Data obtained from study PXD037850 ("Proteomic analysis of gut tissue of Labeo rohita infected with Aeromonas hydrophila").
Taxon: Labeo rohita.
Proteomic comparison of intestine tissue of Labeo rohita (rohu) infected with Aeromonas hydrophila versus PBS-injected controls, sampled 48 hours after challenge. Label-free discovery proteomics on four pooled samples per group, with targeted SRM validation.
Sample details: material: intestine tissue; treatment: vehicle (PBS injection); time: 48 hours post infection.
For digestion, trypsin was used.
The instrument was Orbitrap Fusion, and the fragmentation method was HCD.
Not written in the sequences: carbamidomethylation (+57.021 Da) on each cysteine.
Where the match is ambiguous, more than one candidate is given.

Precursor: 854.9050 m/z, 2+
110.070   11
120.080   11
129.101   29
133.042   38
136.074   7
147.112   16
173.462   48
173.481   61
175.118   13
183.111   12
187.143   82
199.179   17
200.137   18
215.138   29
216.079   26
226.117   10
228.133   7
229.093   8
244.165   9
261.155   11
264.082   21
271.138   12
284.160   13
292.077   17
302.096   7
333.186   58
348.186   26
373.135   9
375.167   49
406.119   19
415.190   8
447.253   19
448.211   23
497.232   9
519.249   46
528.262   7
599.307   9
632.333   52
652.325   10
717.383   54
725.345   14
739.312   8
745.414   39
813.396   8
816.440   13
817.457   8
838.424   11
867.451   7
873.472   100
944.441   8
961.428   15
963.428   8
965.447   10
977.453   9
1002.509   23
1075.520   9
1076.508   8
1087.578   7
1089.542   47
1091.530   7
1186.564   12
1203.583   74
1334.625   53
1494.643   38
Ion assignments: {"y1": 175.118, "y3": 333.186, "y4": 448.211, "y5": 519.249, "y6": 632.333, "y7": 745.414, "y8": 873.472, "y9": 1002.509, "y10": 1089.542, "y11": 1203.583, "y12": 1334.625, "y13": 1494.643, "b2": 215.138, "b3": 375.167, "y11-17": 1186.564, "y13-17(2+)": 739.312, "a2": 187.143, "internal CM-28": 264.082, "internal CM": 292.077, "internal CMN": 406.119, "imm C(cam)": 133.042}
Candidate sequences:
1. TICMNSEQILADGTR (prob. 50%)
2. TLCMNSEQILADGTR (prob. 50%)